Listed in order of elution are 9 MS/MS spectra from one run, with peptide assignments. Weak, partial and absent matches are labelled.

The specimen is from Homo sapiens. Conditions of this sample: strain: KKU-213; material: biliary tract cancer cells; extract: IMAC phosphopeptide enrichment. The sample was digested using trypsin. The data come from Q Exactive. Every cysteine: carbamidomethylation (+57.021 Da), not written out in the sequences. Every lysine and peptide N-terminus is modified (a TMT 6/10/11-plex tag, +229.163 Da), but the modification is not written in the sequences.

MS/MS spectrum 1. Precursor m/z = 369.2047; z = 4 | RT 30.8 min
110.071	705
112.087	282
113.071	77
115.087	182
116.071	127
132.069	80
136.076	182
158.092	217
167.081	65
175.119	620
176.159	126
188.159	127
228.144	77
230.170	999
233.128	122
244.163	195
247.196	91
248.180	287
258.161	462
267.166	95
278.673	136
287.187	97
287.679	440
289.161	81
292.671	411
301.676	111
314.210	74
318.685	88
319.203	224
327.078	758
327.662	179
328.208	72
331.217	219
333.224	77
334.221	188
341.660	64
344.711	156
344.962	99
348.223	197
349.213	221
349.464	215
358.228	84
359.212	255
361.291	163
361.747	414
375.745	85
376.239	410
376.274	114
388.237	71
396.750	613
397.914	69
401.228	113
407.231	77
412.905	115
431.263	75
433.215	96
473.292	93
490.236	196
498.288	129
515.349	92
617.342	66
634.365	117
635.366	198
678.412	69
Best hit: ERS(+79.97)PYKR
Conf.: 99%
Other candidates: none found
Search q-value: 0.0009; Organism: Homo sapiens; Precursor neutral mass: 1472.790 Da
Peak labels:
intact tag: 230.17
y1: 175.12
y4²⁺: 396.75
b2²⁺: 258.16
b3-H3PO4²⁺: 292.67
R-NH3 immonium: 112.09
b1: 359.21
a1: 331.22
y1-NH3: 158.09
y3²⁺: 348.22
Y immonium: 136.08
precursor-H3PO4⁴⁺: 344.71
b2-NH3: 498.29
precursor-H3PO4⁴⁺ M+1: 344.96
y2-NH3: 515.35
y5-H3PO4²⁺: 431.26
y4-NH3²⁺: 388.24
y3-NH3: 678.41
b3²⁺: 341.66

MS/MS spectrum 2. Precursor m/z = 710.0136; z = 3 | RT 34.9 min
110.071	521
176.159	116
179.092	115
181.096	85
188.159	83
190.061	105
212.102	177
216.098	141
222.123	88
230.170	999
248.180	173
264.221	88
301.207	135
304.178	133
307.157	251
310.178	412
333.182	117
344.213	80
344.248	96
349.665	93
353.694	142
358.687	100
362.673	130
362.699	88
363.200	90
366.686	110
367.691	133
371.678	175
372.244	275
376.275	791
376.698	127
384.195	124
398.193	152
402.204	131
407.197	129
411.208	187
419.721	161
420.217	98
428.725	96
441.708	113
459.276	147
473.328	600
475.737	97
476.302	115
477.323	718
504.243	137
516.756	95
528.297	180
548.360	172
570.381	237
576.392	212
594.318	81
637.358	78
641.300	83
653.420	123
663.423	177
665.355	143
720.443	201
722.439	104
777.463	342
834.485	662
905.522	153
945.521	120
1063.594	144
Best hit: NCHT(+79.97)ASTTTSSTPPK
Conf.: 50%
Other candidates: NCHTASTTTSST(+79.97)PPK - 20%; NCHTAS(+79.97)TTTSSTPPK - 10%
These differ only in where the modification sits.
Organism: Homo sapiens; Precursor neutral mass: 2127.019 Da
Peak labels for the leading candidate:
intact tag: 230.17
y1: 376.28
y2: 473.33
H immonium: 110.07
y3: 570.38
b5-H3PO4²⁺: 398.19
b2: 504.24
b4-H3PO4²⁺: 362.67
y4-H2O: 653.42
b6-H3PO4²⁺: 441.71
b3: 641.30
b1: 344.21

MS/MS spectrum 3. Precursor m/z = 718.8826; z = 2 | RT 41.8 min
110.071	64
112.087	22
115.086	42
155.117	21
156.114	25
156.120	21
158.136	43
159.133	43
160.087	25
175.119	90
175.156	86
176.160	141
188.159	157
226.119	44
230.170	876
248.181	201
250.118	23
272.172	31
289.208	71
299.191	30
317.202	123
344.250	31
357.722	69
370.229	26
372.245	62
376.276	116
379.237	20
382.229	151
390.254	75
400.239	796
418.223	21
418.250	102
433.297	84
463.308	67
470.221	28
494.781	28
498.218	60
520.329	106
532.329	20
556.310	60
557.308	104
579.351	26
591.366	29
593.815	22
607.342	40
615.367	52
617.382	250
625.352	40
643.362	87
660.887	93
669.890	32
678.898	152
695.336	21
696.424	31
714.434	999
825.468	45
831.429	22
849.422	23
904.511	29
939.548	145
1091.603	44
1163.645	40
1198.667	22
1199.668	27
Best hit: ST(+79.97)PQPPSGK
Conf.: 98%
Other candidates: none found
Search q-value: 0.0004; Organism: Homo sapiens; Precursor neutral mass: 1435.751 Da
Peak labels:
y5: 714.43
intact tag: 230.17
b2-H3PO4: 400.24
y4: 617.38
y7: 939.55
b1: 317.20
y1: 376.28
y3: 520.33
y2: 433.30
a1: 289.21
y5²⁺: 357.72
b2: 498.22
y6-NH3: 825.47
PQ internal: 226.12
b4-H3PO4: 625.35
precursor-H3PO4²⁺: 669.89
y5-H2O: 696.42
a2: 470.22

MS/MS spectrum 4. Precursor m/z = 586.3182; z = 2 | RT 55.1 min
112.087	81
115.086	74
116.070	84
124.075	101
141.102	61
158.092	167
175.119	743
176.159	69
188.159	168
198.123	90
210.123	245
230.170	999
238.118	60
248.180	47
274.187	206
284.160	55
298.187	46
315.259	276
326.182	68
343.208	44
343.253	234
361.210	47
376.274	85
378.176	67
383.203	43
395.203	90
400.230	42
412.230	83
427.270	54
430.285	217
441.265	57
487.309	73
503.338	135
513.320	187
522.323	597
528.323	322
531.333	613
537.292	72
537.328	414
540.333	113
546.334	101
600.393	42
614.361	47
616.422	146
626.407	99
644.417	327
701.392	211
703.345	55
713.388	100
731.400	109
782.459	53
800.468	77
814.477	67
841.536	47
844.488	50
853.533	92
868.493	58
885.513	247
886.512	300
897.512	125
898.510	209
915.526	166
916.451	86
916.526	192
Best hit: ISTISS(+79.97)VR
Conf.: 95%
Other candidates: none found
Organism: Homo sapiens; Precursor neutral mass: 1170.622 Da
Peak labels:
intact tag: 230.17
y1: 175.12
b3: 531.33
precursor-H3PO4²⁺: 537.33
b4: 644.42
a1: 315.26
b1: 343.25
b2: 430.29
y2: 274.19
b3-H2O: 513.32
y1-NH3: 158.09
a4: 616.42
a3: 503.34
y7-H3PO4: 731.40
b4-H2O: 626.41
R-NH3 immonium: 112.09
b6-H3PO4: 800.47
y3-H3PO4: 343.21

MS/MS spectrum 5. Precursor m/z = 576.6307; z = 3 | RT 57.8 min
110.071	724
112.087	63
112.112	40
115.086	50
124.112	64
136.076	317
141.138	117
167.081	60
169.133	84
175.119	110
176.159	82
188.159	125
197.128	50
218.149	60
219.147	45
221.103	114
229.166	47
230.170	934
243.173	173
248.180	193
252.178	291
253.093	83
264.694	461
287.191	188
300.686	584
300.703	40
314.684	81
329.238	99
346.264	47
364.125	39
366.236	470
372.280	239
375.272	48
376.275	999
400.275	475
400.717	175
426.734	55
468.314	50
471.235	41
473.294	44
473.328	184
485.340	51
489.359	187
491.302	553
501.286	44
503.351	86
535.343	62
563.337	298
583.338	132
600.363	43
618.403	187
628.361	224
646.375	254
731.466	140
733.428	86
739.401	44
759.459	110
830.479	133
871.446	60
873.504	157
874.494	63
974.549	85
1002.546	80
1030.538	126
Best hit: GIYT(+79.97)LNEHDK
Conf.: 99%
Other candidates: none found
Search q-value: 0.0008; Organism: Homo sapiens; Precursor neutral mass: 1726.870 Da
Peak labels:
y1: 376.28
intact tag: 230.17
H immonium: 110.07
y2: 491.30
b2: 400.28
Y immonium: 136.08
b3: 563.34
b4-H3PO4: 646.38
a2: 372.28
y3: 628.36
b1: 287.19
b6-H3PO4: 873.50
b5-H3PO4: 759.46
HD internal: 253.09
y3²⁺: 314.68
b7-H3PO4: 1002.55
a3: 535.34
y5: 871.45
y2-H2O: 473.29

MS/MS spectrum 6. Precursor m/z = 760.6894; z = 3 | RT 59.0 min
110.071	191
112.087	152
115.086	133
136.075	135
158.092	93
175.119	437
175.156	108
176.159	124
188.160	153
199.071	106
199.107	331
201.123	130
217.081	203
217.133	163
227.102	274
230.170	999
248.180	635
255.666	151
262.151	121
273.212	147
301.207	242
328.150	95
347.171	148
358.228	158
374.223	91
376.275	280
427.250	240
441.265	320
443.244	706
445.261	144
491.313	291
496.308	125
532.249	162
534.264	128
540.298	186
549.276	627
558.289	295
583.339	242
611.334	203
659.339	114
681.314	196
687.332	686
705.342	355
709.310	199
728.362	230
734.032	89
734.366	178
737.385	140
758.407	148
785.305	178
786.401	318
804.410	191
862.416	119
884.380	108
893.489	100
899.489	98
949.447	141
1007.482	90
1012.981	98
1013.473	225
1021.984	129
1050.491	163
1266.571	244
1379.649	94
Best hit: AGS(+79.97)MEVLSETSSSRPGGYR
Conf.: 99%
Other candidates: none found
Organism: Homo sapiens; Precursor neutral mass: 2279.046 Da
Peak labels:
intact tag: 230.17
b5-H3PO4: 687.33
y5: 549.28
y1: 175.12
b6-H3PO4: 786.40
b4-H3PO4: 558.29
y12-NH3: 1266.57
b1: 301.21
b3-H3PO4: 427.25
b5: 785.31
y10-NH3: 1050.49
y5-NH3: 532.25
b2: 358.23
R-NH3 immonium: 112.09
a1: 273.21
y9-NH3: 949.45
Y immonium: 136.08
y10²⁺: 534.26
y8-NH3: 862.42
b6: 884.38
b7-H3PO4: 899.49
y13-NH3: 1379.65
y1-NH3: 158.09

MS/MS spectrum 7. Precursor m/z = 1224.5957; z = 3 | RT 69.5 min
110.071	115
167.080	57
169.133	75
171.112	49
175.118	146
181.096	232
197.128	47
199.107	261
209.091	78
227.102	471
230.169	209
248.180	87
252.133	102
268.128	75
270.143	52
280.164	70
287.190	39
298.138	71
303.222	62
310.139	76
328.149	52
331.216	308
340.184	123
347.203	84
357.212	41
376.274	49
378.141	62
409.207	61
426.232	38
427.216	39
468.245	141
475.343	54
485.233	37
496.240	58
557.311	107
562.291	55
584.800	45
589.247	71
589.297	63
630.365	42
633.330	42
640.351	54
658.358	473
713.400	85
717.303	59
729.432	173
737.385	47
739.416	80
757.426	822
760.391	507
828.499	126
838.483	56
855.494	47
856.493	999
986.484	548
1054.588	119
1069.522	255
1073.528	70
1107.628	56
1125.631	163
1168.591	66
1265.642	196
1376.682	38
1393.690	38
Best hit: TPETVVPTAPELQPSTSTDQPVT(+79.97)PEPTSQATR
Conf.: 99%
Other candidates: none found
Organism: Homo sapiens; Precursor neutral mass: 3670.765 Da
Peak labels:
b6: 856.49
b5: 757.43
y9: 986.48
y7: 760.39
b4: 658.36
PE internal: 227.10
b1: 331.22
PT internal: 199.11
y10-H3PO4: 1069.52
PT-H2O internal: 181.10
intact tag: 230.17
y12-H3PO4: 1265.64
a5: 729.43
b9: 1125.63
y1: 175.12
PELQ internal: 468.25
a6: 828.50
PEL internal: 340.18
b8: 1054.59
b3: 557.31
PTA-H2O internal: 252.13
y3: 347.20
b5-H2O: 739.42
PE-H2O internal: 209.09
PET-H2O internal: 310.14
VP-CO internal: 169.13
PSTSTD internal: 589.25
APE internal: 298.14
y11-H3PO4: 1168.59
a1: 303.22
PVT(+79.97) internal: 378.14
PTAPE internal: 496.24
b6-H2O: 838.48
b9-H2O: 1107.63
y5: 562.29
b4-H2O: 640.35
PTA internal: 270.14
PET internal: 328.15
PT-CO internal: 171.11
VP internal: 197.13
y11-H3PO4²⁺: 584.80
a4: 630.37
y12-H3PO4²⁺: 633.33
PETV internal: 427.22
y13-H3PO4: 1393.69
LQPS internal: 426.23
y9-NH3²⁺: 485.23

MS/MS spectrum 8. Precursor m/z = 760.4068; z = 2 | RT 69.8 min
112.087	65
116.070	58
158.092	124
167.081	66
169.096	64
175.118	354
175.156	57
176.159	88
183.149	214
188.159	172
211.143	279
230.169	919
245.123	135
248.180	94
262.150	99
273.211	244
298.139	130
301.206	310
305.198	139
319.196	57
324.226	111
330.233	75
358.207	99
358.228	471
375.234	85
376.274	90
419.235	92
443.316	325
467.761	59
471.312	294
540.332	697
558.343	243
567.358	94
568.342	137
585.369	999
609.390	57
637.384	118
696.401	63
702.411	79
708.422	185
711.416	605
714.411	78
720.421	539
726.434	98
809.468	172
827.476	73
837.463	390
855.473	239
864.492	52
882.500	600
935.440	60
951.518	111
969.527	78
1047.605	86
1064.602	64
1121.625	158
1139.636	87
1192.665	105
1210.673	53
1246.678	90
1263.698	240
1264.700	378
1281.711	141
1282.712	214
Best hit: AGLS(+79.97)PAEPLLSR
Conf.: 99%
Other candidates: none found
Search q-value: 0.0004; Organism: Homo sapiens; Precursor neutral mass: 1518.799 Da
Peak labels:
y5: 585.37
intact tag: 230.17
b4-H3PO4: 540.33
precursor-H3PO4²⁺: 711.42
y8: 882.50
b2: 358.23
b7-H3PO4: 837.46
y1: 175.12
a3: 443.32
b1: 301.21
b3: 471.31
PL internal: 211.14
a1: 273.21
PL-CO internal: 183.15
b6-H3PO4: 708.42
y11-H3PO4: 1121.63
y5-NH3: 568.34
y2-NH3: 245.12
PAE internal: 298.14
y1-NH3: 158.09
b5-H3PO4: 637.38
y9-H3PO4: 951.52
PLL internal: 324.23
y3-NH3: 358.21
y2: 262.15
y5-H2O: 567.36
b9-H3PO4: 1047.61
y3: 375.23
y6: 714.41
a2: 330.23
R-NH3 immonium: 112.09
PA internal: 169.10
y10-H3PO4: 1064.60
y6-H2O: 696.40
b7: 935.44
y8-H2O: 864.49

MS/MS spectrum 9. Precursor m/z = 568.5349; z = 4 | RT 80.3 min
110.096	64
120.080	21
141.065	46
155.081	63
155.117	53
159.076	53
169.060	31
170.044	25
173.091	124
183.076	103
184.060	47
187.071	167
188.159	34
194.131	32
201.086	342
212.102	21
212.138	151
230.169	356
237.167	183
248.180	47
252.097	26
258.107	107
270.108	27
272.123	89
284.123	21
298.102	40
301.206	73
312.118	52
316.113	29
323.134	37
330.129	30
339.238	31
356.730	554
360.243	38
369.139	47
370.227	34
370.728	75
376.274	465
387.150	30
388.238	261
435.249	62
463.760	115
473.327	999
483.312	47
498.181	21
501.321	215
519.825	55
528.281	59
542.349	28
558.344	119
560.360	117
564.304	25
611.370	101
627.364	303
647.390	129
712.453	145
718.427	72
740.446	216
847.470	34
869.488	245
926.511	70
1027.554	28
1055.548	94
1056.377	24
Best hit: ASLGS(+79.97)LEGEAEAEASSPK
Conf.: 99%
Other candidates: none found
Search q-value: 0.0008; Organism: Homo sapiens; Precursor neutral mass: 2270.110 Da
Peak labels:
y2: 473.33
y1: 376.27
intact tag: 230.17
EA internal: 201.09
b5-H3PO4: 627.36
b2: 388.24
b7-H3PO4: 869.49
b6-H3PO4: 740.45
b3: 501.32
y2²⁺: 237.17
EG internal: 187.07
y4: 647.39
EA-CO internal: 173.09
b4: 558.34
y3: 560.36
GEA internal: 258.11
EA-H2O internal: 183.08
b9-H3PO4: 1055.55
AEA internal: 272.12
b1: 301.21
y5: 718.43
b8-H3PO4: 926.51
AS internal: 159.08
EAE-H2O internal: 312.12
b3-H2O: 483.31
AS-H2O internal: 141.07
EGE-H2O internal: 298.10
a2: 360.24
b2-H2O: 370.23
y6: 847.47
EG-H2O internal: 169.06
EAE internal: 330.13
EGEA internal: 387.15
EGE internal: 316.11
y3-H2O: 542.35